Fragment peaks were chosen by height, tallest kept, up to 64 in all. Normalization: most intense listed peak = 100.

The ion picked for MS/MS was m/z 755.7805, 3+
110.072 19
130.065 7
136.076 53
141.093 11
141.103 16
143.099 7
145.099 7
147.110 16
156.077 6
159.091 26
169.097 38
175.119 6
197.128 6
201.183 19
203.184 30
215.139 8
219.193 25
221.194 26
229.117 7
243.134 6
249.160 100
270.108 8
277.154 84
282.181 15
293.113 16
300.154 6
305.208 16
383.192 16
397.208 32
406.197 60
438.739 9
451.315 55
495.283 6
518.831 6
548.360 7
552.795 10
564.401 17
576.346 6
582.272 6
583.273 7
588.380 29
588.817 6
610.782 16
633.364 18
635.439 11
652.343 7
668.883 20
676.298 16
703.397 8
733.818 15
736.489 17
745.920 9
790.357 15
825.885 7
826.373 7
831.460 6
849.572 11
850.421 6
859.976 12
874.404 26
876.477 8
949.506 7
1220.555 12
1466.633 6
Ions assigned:
y1	451.315
y2	564.401
y3	635.439
y4	736.489
y5	849.572
b5	876.477
b5²⁺	438.739
b6²⁺	495.283
b7²⁺	552.795
b9²⁺	652.343
Top candidate: K[iTRAQ8plex]DQEALDAQLITAIK[iTRAQ8plex]
Estimated confidence: 60%
Other possibilities: [iTRAQ8plex]-KDQEALDAQLITAIK[iTRAQ8plex] 25%
Too few site-determining ions to place the modification firmly.
Precursor neutral mass: 2264.320 Da

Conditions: The origin of the sample is Penaeus vannamei. Digested with trypsin. Tandem mass spectra were obtained on Q Exactive HF.